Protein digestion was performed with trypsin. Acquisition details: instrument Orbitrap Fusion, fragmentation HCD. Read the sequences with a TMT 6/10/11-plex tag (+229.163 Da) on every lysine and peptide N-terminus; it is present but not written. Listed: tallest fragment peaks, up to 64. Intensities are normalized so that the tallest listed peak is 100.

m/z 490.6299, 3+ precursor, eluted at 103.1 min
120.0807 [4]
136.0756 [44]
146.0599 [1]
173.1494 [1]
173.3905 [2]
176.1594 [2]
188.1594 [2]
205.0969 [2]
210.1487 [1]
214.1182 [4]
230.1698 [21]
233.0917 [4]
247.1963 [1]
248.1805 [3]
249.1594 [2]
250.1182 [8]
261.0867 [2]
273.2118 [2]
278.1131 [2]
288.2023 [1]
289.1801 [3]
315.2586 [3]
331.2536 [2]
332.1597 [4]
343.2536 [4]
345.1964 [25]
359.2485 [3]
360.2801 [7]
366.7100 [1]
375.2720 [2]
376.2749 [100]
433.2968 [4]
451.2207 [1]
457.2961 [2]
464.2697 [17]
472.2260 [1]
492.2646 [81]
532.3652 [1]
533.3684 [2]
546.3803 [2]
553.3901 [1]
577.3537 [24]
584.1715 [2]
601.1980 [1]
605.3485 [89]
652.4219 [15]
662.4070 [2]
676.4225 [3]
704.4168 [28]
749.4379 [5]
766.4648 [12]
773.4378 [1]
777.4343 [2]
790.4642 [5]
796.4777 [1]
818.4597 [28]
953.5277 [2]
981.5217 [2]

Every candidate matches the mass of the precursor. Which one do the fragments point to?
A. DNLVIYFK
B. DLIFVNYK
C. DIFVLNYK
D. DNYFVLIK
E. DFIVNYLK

Which one? E, DFIVNYLK. b and y ions matched: 2 for A, 2 for B, 5 for C, 3 for D and 9 for E.

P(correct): 99%
Assignments: 120.0807 -> imm(F) | 136.0756 -> imm(Y) | 214.1182 -> VN internal | 230.1698 -> cleaved tag | 250.1182 -> NY-CO internal | 278.1131 -> NY internal | 289.1801 -> y5+++ | 345.1964 -> b1+ | 359.2485 -> y1-NH3+ | 376.2749 -> y1+ | 464.2697 -> a2+ | 492.2646 -> b2+ | 577.3537 -> a3+ | 605.3485 -> b3+ | 652.4219 -> y3+ | 676.4225 -> a4+ | 704.4168 -> b4+ | 749.4379 -> y4-NH3+ | 766.4648 -> y4+ | 790.4642 -> a5+ | 818.4597 -> b5+ | 953.5277 -> a6+ | 981.5217 -> b6+